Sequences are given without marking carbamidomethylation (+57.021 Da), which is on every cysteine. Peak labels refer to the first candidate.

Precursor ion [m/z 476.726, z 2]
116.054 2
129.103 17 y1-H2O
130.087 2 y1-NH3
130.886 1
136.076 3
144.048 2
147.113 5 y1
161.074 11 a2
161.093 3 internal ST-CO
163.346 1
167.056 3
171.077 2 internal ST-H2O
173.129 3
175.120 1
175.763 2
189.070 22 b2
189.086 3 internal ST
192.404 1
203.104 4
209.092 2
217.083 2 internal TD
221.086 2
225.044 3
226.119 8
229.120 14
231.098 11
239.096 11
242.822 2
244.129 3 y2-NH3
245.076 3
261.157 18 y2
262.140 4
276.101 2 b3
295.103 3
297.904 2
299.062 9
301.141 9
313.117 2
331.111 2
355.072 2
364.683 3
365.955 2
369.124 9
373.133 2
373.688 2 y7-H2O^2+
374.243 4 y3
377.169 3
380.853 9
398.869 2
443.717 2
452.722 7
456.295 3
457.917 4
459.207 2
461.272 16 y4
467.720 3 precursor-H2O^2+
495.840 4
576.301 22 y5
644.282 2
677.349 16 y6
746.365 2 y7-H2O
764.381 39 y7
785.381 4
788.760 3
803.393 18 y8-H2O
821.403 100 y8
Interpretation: MGSTDSLNK
Certainty: 99%
Other contenders: -
Elemental formula: C37H65N11O16S | Monoisotopic mass: 951.4331 Da | Explained intensity: 64%

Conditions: Organism: Homo sapiens. The proteins had been digested by trypsin. Fragmentation was carried out by HCD.